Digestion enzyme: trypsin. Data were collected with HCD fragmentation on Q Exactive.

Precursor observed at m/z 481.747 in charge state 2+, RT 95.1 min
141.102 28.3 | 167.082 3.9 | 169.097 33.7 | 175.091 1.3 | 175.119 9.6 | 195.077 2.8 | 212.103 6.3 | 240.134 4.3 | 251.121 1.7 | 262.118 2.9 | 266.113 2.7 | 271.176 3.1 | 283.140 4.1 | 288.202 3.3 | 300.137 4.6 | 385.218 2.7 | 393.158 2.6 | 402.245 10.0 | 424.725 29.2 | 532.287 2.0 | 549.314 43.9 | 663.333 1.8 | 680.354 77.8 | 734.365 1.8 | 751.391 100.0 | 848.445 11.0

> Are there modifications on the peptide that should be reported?
Yes, this peptide carries carbamylation on the N-terminus.

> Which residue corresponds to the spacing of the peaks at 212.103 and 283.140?
Measured gap 71.037 versus residue mass 71.037: a match to alanine (A).

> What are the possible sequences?
(+43.01)-APAMFNIR, probability 85%

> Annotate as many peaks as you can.
int. PA-CO at 141.102 | int. PA at 169.097 | y1 at 175.119 | b2 at 212.103 | int. FN at 262.118 | y2-NH3 at 271.176 | b3 at 283.140 | y2 at 288.202 | int. PAM at 300.137 | y3-NH3 at 385.218 | int. MFN at 393.158 | y3 at 402.245 | y7²⁺ at 424.725 | y4-NH3 at 532.287 | y4 at 549.314 | y5-NH3 at 663.333 | y5 at 680.354 | y6-NH3 at 734.365 | y6 at 751.391 | y7 at 848.445

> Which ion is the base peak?
m/z 751.391 corresponds to y6, i.e. the last 6 residues (AMFNIR), charge 1+.

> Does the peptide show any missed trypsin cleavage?
No, none.

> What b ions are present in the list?
b2 and b3.